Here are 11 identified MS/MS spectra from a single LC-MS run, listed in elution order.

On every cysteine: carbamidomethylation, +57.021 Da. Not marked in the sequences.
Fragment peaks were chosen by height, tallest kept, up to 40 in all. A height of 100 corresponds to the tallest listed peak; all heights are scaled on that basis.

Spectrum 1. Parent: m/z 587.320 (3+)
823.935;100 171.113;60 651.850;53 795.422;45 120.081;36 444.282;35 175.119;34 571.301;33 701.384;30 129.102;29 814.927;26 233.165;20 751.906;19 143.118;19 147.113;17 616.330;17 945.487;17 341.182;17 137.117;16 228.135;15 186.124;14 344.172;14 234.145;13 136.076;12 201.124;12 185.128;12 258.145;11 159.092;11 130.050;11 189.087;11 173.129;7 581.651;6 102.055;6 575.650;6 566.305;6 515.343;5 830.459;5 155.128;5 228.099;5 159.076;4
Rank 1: LGSTVATGKN(deam)GDTLPLSK
P(correct): 0.99
Other candidates: none close
Monoisotopic mass: 1758.9363 Da
Fragment ions:
ion	m/z
y1	147.113
y2	234.145
y4	444.282
y8	830.459
y9	945.487
y12(2+)	616.330
y13(2+)	651.850
y14(2+)	701.384
y15(2+)	751.906
y16(2+)	795.422
y17(2+)	823.935
b2	171.113
b3	258.145
y1-H2O	129.102
y17-H2O(2+)	814.927
b4-H2O	341.182
a2	143.118
p-NH3(3+)	581.651
int(TG)	159.076
int(TV-CO)	173.129
int(GK)	186.124
int(ST)	189.087
int(TV)	201.124

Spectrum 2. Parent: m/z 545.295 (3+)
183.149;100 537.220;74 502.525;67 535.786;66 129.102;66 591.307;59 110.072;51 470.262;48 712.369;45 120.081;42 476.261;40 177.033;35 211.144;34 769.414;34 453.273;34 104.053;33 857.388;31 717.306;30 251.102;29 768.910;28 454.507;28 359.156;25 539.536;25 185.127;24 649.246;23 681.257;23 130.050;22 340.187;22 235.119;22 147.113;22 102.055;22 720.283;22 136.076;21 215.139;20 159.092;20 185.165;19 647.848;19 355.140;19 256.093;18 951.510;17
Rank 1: PIELPVKEEEPPEK
P(correct): 0.99
Other candidates: none close
Monoisotopic mass: 1632.8611 Da
Fragment ions:
ion	m/z
y1	147.113
y4	470.262
y7	857.388
y10(2+)	591.307
y11(2+)	647.848
y12(2+)	712.369
y13(2+)	768.910
b2	211.144
b3	340.187
b4	453.273
y1-H2O	129.102
a2	183.149
E immonium	102.055
y13(2+) iso1	769.414

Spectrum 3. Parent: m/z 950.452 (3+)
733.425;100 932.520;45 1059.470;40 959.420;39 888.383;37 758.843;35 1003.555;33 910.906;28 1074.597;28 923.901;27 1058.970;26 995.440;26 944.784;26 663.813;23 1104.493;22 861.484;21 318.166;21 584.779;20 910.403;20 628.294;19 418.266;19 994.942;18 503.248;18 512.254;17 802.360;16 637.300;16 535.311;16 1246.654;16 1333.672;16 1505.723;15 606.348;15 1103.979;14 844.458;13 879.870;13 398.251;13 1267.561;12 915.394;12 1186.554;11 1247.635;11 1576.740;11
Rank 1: (carb)-RVVHASGDASYSAGDSGDAAAQPAFTGIK
P(correct): 0.99
Other candidates: none close
Monoisotopic mass: 2848.3376 Da
Fragment ions:
ion	m/z
y4	418.266
y7	733.425
y8	861.484
y9	932.520
y10	1003.555
y11	1074.597
y13	1246.654
y14	1333.672
y16	1505.723
b3	398.251
b4	535.311
b5	606.348
b10(2+)	512.254
b11	1186.554
b12(2+)	637.300
b15(2+)	758.843
b16(2+)	802.360
b18(2+)	888.383
b19(2+)	923.901
b20(2+)	959.420
b21(2+)	994.942
b22(2+)	1058.970
y8-NH3	844.458
b10-H2O(2+)	503.248
b11-H2O(2+)	584.779
b12-H2O(2+)	628.294
b13-H2O(2+)	663.813
b18-NH3(2+)	879.870
b19-NH3(2+)	915.394
p-NH3(3+)	944.784
b21(2+) iso1	995.440
b22(2+) iso1	1059.470

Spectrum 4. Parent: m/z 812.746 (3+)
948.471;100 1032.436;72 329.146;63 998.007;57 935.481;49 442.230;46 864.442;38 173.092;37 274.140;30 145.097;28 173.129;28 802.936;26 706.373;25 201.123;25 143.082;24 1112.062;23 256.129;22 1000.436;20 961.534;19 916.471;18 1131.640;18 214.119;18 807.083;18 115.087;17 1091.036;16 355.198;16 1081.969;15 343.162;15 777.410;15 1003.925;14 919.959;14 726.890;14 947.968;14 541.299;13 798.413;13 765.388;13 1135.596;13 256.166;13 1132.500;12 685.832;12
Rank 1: (carb)-VLGEVGKQDSSSASLASAGESTGKK
P(correct): 0.90
Other candidates: none close
Monoisotopic mass: 2435.2140 Da
Fragment ions:
ion	m/z
y7	706.373
y8	777.410
y9	864.442
y10	935.481
y12	1135.596
y19(2+)	919.959
y20(2+)	948.471
y21(2+)	998.007
y23(2+)	1091.036
y24(3+)	765.388
b1	143.082
b2	256.166
b4	442.230
b5	541.299
b7-NH3(2+)	355.198
b14-H2O(2+)	685.832
a1	115.087
int(SL-CO)	173.129
int(SL)	201.123
int(GEVG)	343.162

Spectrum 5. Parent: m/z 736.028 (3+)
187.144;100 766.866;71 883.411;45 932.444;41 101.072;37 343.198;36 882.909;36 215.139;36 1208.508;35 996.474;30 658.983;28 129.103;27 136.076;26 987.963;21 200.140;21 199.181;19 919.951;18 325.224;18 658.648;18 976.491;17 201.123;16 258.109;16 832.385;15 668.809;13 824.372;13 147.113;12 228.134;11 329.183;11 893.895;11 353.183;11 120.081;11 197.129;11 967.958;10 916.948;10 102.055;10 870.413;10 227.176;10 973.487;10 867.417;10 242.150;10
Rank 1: TLQVTMPVKPTNDNDEFEK
P(correct): 0.90
Other candidates: none close
Monoisotopic mass: 2205.0623 Da
Fragment ions:
ion	m/z
y1	147.113
y10	1208.508
y11(2+)	668.809
y13(2+)	766.866
y14(2+)	832.385
y15(2+)	882.909
y16(2+)	932.444
y17(2+)	996.474
b2	215.139
b3	343.198
y1-H2O	129.103
y17-NH3(2+)	987.963
b2-H2O	197.129
a2	187.144
int(QV-CO)	200.140
int(VT)	201.123
int(QV)	228.134
int(LQ)	242.150
int(PVK)	325.224
int(QVT)	329.183
Q immonium	101.072
E immonium	102.055
F immonium	120.081
y15(2+) iso1	883.411

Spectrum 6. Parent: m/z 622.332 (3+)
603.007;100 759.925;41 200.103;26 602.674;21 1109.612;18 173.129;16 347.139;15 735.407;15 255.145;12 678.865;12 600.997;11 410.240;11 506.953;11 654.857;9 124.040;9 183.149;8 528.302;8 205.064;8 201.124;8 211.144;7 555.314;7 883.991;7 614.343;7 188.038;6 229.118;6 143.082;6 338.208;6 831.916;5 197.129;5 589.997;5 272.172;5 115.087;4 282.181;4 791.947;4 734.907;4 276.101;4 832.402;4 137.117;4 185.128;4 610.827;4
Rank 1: AAGM(ox)PLAQPLVEHYVPR
P(correct): 0.90
Other candidates: none close
Monoisotopic mass: 1863.9665 Da
Fragment ions:
ion	m/z
y2	272.172
y9	1109.612
y9(2+)	555.314
y11(2+)	654.857
y13(2+)	759.925
b2	143.082
b3	200.103
b4	347.139
y2-NH3	255.145
y10-NH3(2+)	610.827
a2	115.087
p-CH4SO(3+)	600.997
int(AGM(ox))	276.101
int(PLA)	282.181
int(PLAQ)	410.240

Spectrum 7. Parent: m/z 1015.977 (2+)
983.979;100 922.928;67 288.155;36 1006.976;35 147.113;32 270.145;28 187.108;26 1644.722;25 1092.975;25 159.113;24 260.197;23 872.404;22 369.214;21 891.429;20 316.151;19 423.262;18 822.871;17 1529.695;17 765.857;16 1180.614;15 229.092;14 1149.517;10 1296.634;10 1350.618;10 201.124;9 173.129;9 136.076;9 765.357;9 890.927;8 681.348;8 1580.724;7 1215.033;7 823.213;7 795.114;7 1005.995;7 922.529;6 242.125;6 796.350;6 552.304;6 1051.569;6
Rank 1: SVTVDSM(ox)DEEKIEEYLK
P(correct): 0.99
Other candidates: none close
Monoisotopic mass: 2029.9402 Da
Fragment ions:
ion	m/z
y1	147.113
y2	260.197
y3	423.262
y4	552.304
y5	681.348
y7	922.529
y8	1051.569
y9	1180.614
y12	1529.695
y12(2+)	765.357
y13	1644.722
y13(2+)	822.871
y14(2+)	872.404
y15(2+)	922.928
b2	187.108
b3	288.155
b12	1350.618
y15-CH4SO(2+)	890.927
b3-H2O	270.145
b4-H2O	369.214
a2	159.113
p-CH4SO(2+)	983.979
p-H2O(2+)	1006.976
int(VT-CO)	173.129
int(VT)	201.124
int(TVD)	316.151
Y immonium	136.076

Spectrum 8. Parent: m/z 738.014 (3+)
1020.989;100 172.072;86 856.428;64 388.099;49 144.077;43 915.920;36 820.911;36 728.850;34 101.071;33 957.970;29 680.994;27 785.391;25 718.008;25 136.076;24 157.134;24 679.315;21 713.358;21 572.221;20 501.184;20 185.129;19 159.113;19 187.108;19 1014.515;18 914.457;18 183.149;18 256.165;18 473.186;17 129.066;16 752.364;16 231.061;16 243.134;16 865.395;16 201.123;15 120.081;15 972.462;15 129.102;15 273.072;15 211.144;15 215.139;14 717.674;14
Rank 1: (carb)-QPLTVEHMYEDISQDHVK
P(correct): 0.90
Other candidates: none close
Monoisotopic mass: 2211.0266 Da
Fragment ions:
ion	m/z
y6	713.358
y14(2+)	865.395
y15(2+)	915.920
y16(2+)	972.462
y17(2+)	1020.989
y17(3+)	680.994
b1	172.072
y1-H2O	129.102
a1	144.077
Q immonium	101.071
Y immonium	136.076

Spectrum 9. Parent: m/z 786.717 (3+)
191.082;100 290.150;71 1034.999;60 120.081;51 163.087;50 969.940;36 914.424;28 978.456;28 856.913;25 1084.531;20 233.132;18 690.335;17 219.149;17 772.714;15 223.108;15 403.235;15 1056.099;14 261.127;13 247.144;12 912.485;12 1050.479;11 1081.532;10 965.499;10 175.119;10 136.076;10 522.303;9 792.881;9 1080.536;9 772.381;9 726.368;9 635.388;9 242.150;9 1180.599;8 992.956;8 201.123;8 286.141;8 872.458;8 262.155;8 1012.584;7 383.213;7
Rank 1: (carb)-FVLQDGAHHMVDSNEISFIR
P(correct): 0.99
Other candidates: none close
Monoisotopic mass: 2357.1223 Da
Fragment ions:
ion	m/z
y1	175.119
y4	522.303
y5	635.388
y8	965.499
y9	1080.536
y13(2+)	792.881
y15(2+)	856.913
y16(2+)	914.424
y17(2+)	978.456
y18(2+)	1034.999
y18(3+)	690.335
y19(2+)	1084.531
b1	191.082
b2	290.150
b3	403.235
y17-NH3(2+)	969.940
a1	163.087
a2	262.155
int(IS)	201.123
int(LQ)	242.150
F immonium	120.081
y9 iso1	1081.532

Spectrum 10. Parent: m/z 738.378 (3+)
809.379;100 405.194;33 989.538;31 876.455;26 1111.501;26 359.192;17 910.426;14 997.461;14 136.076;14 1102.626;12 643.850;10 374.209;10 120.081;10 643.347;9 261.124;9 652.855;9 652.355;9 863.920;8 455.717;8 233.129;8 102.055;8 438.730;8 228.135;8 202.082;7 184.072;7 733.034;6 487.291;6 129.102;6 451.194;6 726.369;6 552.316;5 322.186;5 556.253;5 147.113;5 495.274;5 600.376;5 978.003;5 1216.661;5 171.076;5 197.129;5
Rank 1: YPLLLM(ox)ELLNSTPESHPDK
P(correct): 0.95
Other candidates: none close
Monoisotopic mass: 2212.1086 Da
Fragment ions:
ion	m/z
y1	147.113
y3	359.192
y7	809.379
y7(2+)	405.194
y8	910.426
y8(2+)	455.717
y9	997.461
y10	1111.501
y10(2+)	556.253
y15(2+)	863.920
b2	261.124
b3	374.209
b4	487.291
b5	600.376
b7	876.455
b8	989.538
b9	1102.626
b10	1216.661
y1-H2O	129.102
a2	233.129
int(NS-H2O)	184.072
int(NS)	202.082
int(LN)	228.135
int(PESH)	451.194
E immonium	102.055
Y immonium	136.076

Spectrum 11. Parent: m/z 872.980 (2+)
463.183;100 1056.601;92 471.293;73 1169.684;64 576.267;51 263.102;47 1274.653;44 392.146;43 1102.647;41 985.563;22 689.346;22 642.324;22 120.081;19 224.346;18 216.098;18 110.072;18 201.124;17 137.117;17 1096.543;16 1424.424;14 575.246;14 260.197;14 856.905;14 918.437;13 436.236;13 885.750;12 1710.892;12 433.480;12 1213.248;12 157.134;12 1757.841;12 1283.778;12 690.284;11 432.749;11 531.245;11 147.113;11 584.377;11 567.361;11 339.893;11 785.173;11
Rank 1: DFEALLADASKLPNLK
P(correct): 0.99
Other candidates: none close
Monoisotopic mass: 1743.9407 Da
Fragment ions:
ion	m/z
y1	147.113
y2	260.197
y4	471.293
y5	584.377
y9	985.563
y10	1056.601
y11	1169.684
b2	263.102
b3	392.146
b4	463.183
b5	576.267
b6	689.346
b12	1274.653
F immonium	120.081

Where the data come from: Sample: Homo sapiens. Conditions of this sample: material: cells; strain: 143B.TK- and its rho0 derivative (mixed); method: SILAC labelling, Q Exactive; silac mix: rho0 cells versus parental 143B.TK- cells. Protease used: trypsin. Fragmented by HCD.